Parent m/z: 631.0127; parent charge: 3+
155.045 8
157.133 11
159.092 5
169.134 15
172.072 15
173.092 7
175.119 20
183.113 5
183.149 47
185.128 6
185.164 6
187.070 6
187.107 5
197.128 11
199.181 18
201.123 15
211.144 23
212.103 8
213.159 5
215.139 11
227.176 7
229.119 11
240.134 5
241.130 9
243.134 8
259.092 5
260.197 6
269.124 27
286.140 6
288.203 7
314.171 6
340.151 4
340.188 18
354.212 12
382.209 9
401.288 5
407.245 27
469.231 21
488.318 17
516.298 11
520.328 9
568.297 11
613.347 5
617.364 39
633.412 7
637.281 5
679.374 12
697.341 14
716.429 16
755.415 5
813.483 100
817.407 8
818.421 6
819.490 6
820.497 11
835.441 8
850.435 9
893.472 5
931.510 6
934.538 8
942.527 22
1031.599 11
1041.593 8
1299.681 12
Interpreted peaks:
b2-NH3 155.045
int(PV-CO) 169.134
b2 172.072
y1 175.119
int(SI-H2O) 183.113
int(PI-CO) 183.149
int(PV) 197.128
int(IL-CO) 199.181
int(SI) 201.123
int(PI) 211.144
int(NP) 212.103
int(IE-CO) 215.139
int(IL) 227.176
int(EV) 229.119
a3 241.130
int(IE) 243.134
int(EE) 259.092
b3 269.124
y2 288.203
int(PIE) 340.188
a4 354.212
b4 382.209
y3 401.288
y7^2+ 407.245
int(PIEE) 469.231
y4 488.318
int(PIEEV) 568.297
y5 617.364
int(PIEEVE) 697.341
y6 716.429
y13^2+ 755.415
y7 813.483
b8 850.435
y8 942.527
y9 1041.593
y11 1299.681
Peptide candidates:
* GNPIPIEEVEPVESILR (very high, 99%)
Precursor mass error: +3.4 ppm | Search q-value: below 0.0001 | Source protein: Glutamate synthase [NADPH] large chain (gltB, O67512) | Precursor neutral mass: 1890.016 Da | Order not shown by the fragments: G1-N2, P5-I6

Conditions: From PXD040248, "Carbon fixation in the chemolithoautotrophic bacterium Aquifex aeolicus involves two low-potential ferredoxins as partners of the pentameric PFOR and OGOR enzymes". Organism: Aquifex aeolicus. Protease used: trypsin. Fragment spectra were generated by HCD and measured on Q Exactive.